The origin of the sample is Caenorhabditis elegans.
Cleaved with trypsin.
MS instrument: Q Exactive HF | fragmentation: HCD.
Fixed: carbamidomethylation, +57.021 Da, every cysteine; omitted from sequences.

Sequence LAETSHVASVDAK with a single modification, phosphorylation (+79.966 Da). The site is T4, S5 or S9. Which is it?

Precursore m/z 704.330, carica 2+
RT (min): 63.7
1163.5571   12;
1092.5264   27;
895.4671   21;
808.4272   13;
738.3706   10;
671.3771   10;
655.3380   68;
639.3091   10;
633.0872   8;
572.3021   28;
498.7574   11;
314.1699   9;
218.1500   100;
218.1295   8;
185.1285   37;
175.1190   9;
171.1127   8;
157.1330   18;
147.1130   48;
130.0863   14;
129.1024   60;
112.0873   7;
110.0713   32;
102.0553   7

The residue carrying it is S9: LAETSHVAS[Phospho]VDAK. Supporting ion data: b6 at 639.3091 and b7 at 738.3706. Fit: S9, not S5. The evidence from b6 at 639.3091 and b7 at 738.3706 fits S9 and not T4.

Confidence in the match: 99%
Matched peaks: 102.06 is imm(E); 110.07 is imm(H); 129.10 is y1-H2O; 130.09 is y1-NH3; 147.11 is y1; 157.13 is a2; 171.11 is VA internal; 185.13 is b2; 218.15 is y2; 314.17 is b3; 498.76 is y10-H3PO4(2+); 572.30 is y6-H3PO4; 639.31 is b6; 655.34 is precursor-H3PO4(2+); 671.38 is y7-H3PO4; 738.37 is b7; 808.43 is y8-H3PO4; 895.47 is y9-H3PO4; 1092.53 is b11-H3PO4